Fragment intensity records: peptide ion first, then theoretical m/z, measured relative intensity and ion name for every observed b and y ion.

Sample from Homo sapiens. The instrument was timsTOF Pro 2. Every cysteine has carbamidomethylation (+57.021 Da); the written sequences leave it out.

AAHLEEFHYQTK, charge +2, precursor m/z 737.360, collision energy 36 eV
248.160 → 89 [y2]
280.140 → 78 [b3]
376.219 → 89 [y3]
393.224 → 87 [b4]
522.267 → 22 [b5]
539.282 → 76 [y4]
651.310 → 24 [b6]
935.437 → 24 [b8]
952.452 → 100 [y7]
1081.495 → 22 [y8]

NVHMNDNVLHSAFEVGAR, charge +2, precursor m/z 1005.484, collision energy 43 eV
351.178 → 62 [b3]
402.246 → 100 [y4]
482.218 → 73 [b4]
531.289 → 46 [y5]
678.357 → 46 [y6]
711.288 → 36 [b6]
825.331 → 40 [b7]
836.426 → 67 [y8]
924.399 → 36 [b8]
973.485 → 43 [y9]

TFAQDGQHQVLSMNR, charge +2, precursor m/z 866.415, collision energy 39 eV
507.234 → 100 [y4]
620.318 → 100 [y5]
719.387 → 100 [y6]
748.326 → 38 [b7]
847.445 → 25 [y7]
1013.444 → 44 [b9]

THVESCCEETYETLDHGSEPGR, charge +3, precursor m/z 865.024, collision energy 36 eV
338.182 → 35 [b3]
467.225 → 87 [b4]
731.334 → 100 [y13(2+)]
739.348 → 18 [y7]
854.375 → 71 [y8]
874.318 → 52 [b7]
1128.444 → 34 [y19(2+)]

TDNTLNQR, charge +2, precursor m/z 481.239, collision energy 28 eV
217.082 → 39 [b2]
303.178 → 31 [y2]
331.125 → 69 [b3]
417.220 → 77 [y3]
432.173 → 49 [b4]
530.305 → 100 [y4]
545.257 → 36 [b5]
631.352 → 60 [y5]
745.395 → 80 [y6]
860.422 → 28 [y7]